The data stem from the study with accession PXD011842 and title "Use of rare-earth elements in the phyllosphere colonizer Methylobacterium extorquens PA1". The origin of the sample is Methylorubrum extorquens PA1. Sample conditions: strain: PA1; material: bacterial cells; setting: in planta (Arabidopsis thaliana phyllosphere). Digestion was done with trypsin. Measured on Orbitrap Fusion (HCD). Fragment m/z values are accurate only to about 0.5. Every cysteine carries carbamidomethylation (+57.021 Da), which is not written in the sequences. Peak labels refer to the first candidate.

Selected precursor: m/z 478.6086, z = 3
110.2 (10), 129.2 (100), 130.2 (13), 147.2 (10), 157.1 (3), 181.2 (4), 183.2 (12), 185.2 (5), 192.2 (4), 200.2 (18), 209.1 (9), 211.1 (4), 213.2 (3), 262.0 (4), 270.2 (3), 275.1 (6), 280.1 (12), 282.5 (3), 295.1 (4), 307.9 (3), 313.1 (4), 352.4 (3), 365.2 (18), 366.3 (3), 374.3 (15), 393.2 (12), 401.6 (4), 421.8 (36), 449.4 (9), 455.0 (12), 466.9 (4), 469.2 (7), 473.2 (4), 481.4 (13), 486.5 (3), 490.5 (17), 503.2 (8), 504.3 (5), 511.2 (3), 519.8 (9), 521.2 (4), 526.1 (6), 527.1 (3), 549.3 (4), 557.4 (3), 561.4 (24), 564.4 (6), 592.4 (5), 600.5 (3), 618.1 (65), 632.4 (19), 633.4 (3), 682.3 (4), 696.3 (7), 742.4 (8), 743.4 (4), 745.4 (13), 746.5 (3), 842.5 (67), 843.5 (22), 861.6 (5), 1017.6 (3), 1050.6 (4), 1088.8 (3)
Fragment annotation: imm. H at 110.2; y_1-H2O at 129.2; y_1 at 147.2; b_2-NH3 at 183.2; b_2 at 200.2; b_3 at 313.1; y_4 at 374.3; b_8-H2O(2+) or b_8-NH3(2+) at 393.2; y_8(2+) at 421.8; y_13(3+) at 455.0; y_9-H2O(2+) at 481.4; y_9(2+) at 490.5; y_5 at 503.2; y_11(2+) at 561.4; a_6 at 564.4; b_6 at 592.4; y_12(2+) at 618.1; y_6 at 632.4; y_6 13C at 633.4; y_7 at 745.4; y_7 13C at 746.5; y_8 at 842.5; y_8 13C at 843.5; y_10 at 1050.6
Ranked matches:
- AKLAAHPIEEVGAK [99%]
Chemical formula: C64H108N18O19 | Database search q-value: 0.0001 | Observed mass: 1432.804 Da | Residues whose order the peaks leave open: V11-A13